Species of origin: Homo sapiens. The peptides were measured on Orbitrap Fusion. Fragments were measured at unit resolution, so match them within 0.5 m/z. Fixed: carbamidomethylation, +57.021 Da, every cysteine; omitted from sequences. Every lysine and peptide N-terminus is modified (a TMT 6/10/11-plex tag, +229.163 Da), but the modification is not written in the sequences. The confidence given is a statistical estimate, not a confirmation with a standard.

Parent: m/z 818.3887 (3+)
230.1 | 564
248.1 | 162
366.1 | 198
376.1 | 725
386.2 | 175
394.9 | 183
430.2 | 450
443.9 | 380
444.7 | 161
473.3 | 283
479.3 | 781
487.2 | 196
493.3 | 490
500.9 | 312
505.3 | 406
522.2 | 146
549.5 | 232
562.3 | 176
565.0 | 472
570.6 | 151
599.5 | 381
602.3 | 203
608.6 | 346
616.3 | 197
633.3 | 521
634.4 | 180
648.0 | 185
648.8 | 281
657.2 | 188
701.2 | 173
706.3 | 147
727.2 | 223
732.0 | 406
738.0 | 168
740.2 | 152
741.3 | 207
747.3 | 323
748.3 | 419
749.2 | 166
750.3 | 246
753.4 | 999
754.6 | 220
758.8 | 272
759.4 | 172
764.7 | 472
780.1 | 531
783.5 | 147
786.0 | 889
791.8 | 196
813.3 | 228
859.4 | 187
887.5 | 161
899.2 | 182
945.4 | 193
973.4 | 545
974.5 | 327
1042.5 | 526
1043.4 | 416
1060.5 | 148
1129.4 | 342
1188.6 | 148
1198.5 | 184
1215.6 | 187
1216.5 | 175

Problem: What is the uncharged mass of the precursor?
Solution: Subtract 1.00728 from the m/z and multiply the result by 3: 2452.144 Da.

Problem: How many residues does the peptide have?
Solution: Its length is 16 residues.

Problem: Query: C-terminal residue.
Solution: Lysine, written K.

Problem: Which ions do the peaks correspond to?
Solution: 786.0 precursor-H3PO4 3+, 376.1 y1, 1042.5 y7-H3PO4, 633.3 y3, 493.3 b6 2+, 565.0 b8-H3PO4 2+, 748.3 y4, 1043.4 y6, 505.3 y2, 443.9 b5 2+, 608.6 b9-H3PO4 2+, 500.9 b7-H3PO4 2+, 473.3 y6-H3PO4 2+, 648.8 b9-NH3 2+ or b9-H2O 2+, 813.3 y12 2+, 602.3 b3-H3PO4, 366.1 b4-H3PO4 2+, 616.3 y3-NH3, 945.4 y6-H3PO4, 657.2 b9 2+ or b10-H3PO4 2+, 1215.6 b9-H3PO4, 859.4 y5-NH3, 394.9 b5-H3PO4 2+, 634.4 y3 isotope, 386.2 b1, 1216.5 b9-H3PO4 isotope, 749.2 y4 isotope, 887.5 b6-H3PO4, 706.3 b10 2+, 522.2 y6 2+ or y7-H3PO4 2+

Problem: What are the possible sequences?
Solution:
- RFS(ph)EGVLQSPS(ph)QDQEK 0.85
- RFS(ph)EGVLQS(ph)PSQDQEK 0.15

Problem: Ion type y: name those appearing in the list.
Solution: y1, y2, y3, y4, y6 and y12.

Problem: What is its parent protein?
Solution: 182 kDa tankyrase-1-binding protein (TNKS1BP1, Q9C0C2), residues 427 to 442.

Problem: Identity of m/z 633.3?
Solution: At m/z 633.3 the ion is y3, which denotes the last 3 residues (QEK), charge 1+.

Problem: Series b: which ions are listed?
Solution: b1, b5, b6 and b10.